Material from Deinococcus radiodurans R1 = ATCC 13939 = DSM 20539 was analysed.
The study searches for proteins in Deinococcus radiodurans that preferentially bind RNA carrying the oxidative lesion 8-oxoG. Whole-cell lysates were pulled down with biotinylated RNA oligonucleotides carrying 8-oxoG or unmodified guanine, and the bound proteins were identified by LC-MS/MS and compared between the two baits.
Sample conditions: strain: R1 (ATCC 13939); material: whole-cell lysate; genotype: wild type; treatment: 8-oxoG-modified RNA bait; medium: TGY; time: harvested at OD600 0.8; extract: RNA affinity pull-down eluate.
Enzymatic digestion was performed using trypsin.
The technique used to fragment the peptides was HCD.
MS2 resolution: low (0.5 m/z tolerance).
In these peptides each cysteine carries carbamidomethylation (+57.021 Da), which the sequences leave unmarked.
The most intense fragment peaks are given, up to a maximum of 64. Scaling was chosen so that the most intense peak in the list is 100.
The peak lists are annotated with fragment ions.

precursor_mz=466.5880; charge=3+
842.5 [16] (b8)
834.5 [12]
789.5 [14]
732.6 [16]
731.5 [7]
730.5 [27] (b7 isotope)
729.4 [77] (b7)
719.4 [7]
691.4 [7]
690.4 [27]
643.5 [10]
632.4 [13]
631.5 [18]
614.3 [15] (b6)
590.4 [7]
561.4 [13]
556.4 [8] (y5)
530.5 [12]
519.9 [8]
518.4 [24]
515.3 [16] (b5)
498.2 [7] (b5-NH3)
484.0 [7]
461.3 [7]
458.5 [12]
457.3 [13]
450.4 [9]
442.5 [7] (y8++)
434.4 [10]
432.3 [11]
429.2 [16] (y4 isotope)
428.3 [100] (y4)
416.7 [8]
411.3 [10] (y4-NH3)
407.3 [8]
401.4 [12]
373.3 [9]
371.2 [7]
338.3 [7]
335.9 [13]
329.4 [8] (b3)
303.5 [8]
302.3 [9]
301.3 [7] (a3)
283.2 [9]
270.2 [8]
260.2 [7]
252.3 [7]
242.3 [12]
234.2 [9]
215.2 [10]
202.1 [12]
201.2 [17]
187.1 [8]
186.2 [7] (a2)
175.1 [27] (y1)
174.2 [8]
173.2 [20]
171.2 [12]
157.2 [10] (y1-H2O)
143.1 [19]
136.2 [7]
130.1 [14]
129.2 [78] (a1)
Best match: RGDEGVDLKPGVR
Reliability: 0.99
Modified residues: none
Formula: C58H100N20O20
Intensity explained: 45%
Bonds covered: 7 of 12
Species: Deinococcus radiodurans
Observed mass: 1396.742 Da
Order not shown by the fragments: R1-D3, E4-G5, P10-V12